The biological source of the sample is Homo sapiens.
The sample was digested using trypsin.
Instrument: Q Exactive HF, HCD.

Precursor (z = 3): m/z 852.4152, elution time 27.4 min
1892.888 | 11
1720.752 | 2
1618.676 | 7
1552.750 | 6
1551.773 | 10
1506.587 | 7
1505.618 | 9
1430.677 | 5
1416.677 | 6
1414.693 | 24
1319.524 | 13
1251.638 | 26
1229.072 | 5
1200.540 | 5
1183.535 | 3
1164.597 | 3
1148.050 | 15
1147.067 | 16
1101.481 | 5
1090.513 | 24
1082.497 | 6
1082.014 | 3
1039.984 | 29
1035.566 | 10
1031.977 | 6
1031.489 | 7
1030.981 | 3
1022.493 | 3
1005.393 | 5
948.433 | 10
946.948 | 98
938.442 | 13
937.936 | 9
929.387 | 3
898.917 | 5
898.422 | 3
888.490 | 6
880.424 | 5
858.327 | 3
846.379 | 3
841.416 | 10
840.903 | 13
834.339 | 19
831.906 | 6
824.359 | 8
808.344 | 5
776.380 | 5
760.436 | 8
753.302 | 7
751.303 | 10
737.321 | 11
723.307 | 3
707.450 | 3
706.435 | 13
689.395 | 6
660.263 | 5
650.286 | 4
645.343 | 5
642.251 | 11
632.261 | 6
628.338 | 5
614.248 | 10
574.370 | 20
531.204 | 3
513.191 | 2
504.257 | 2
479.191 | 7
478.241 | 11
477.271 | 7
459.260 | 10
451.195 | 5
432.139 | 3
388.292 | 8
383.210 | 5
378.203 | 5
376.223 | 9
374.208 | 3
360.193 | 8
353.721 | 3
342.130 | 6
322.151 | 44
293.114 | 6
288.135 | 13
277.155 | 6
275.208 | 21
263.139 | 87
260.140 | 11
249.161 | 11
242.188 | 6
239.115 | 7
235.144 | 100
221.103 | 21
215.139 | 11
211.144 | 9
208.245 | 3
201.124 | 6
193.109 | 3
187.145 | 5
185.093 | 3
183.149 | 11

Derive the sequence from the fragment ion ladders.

Precursor (3+) at m/z 852.4152: neutral mass 2554.224 Da.

y-ion series, C-terminus onward, starting at 19.018 (water plus a proton):
y2 275.208: +256.190 = maybe K + K
y3 388.292: +113.084 = L/I
y4 574.370: +186.078 = W
y5 689.395: +115.025 = D
y6 760.436: +71.041 = A
y7 888.490: +128.054 = Q
y8 1035.566: +147.076 = F
y9 1164.597: +129.031 = E
y10 1251.638: +87.041 = S
y11 1414.693: +163.055 = Y
y? 1892.888: +478.195 = an open gap
What remains between the final y ion and the whole peptide (MH+)? 662.34 = an open gap

Beginning at a proton (1.007), read the b ions from the N-terminus:
b2 263.139: +262.132 = maybe V + Y; order not shown
b3 376.223: +113.084 = L/I
b4 477.271: +101.048 = T

From b 477.271, y 1892.888 and the neutral mass: 186.08 = W

Partial sequence: [262.132]LTW[478.195]YSEFQADWL[256.190]. Each L may be isoleucine.

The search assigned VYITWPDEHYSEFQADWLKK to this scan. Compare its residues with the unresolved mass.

- VY: calculated 262.132, observed 262.132
- PDEH: calculated 478.181, observed 478.195
- KK: calculated 256.190, observed 256.190
The peptide's calculated mass is 2554.217 Da.

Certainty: 99%
Peak annotations: {"internal IT-CO": 187.145, "internal IT": 215.139, "a2+": 235.144, "internal LK": 242.188, "internal YI-CO": 249.161, "internal TW-CO": 260.140, "b2+": 263.139, "y2+": 275.208, "internal YI": 277.155, "internal TW": 288.135, "internal PDE": 342.130, "internal YIT-H2O": 360.193, "b3+": 376.223, "internal YIT": 378.203, "y3+": 388.292, "b4-H2O+": 459.260, "b4+": 477.271, "internal PDEH": 479.191, "y4+": 574.370, "internal PDEHY": 642.251, "b5-H2O+": 645.343, "y5+": 689.395, "y6+": 760.436, "y12++": 776.380, "y13-H2O++": 831.906, "y13++": 840.903, "y7+": 888.490, "y14++": 898.422, "y14++ M+1": 898.917, "y15-H2O++": 937.936, "y15-NH3++": 938.442, "y15++": 946.948, "y16-H2O++": 1030.981, "y16-NH3++": 1031.489, "y8+": 1035.566, "y16++": 1039.984, "y17-NH3++": 1082.014, "y17++": 1090.513, "y18++": 1147.067, "y9+": 1164.597, "y10+": 1251.638, "y11+": 1414.693, "y12+": 1551.773, "y15+": 1892.888}